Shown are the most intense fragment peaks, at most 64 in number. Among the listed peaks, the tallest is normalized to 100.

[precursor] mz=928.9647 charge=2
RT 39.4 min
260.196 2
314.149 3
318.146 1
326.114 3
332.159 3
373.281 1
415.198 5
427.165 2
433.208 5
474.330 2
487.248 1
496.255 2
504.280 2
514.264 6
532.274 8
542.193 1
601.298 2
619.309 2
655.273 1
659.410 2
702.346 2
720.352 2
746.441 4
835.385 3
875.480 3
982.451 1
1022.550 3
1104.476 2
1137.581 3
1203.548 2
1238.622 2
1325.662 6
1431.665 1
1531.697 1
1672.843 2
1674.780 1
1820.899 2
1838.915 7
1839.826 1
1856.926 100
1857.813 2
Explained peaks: y2 260.196, b3-H2O 314.149, b3 332.159, y3 373.281, b4-H2O 415.198, b4 433.208, y4 474.330, a5 504.280, b5-H2O 514.264, b5 532.274, b6-H2O 601.298, b6 619.309, y6 659.410, b7-H2O 702.346, b7 720.352, y7 746.441, b8 835.385, y8 875.480, b9 982.451, y9 1022.550, y10 1137.581, y11 1238.622, y12 1325.662, y15 1672.843, precursor 1856.926
Rank 1: PSFTVSTDFESGQTILK (99%)
Elemental formula: C83H129N19O29 | Backbone bonds with an ion: 13 of 16 | Protein match: Elongation factor G (fusA, B8H414)

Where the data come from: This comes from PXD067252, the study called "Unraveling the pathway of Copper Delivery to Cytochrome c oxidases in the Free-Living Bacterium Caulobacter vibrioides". The biological material was derived from Caulobacter vibrioides NA1000. Proteins were digested with trypsin. Which instrument? timsTOF Pro.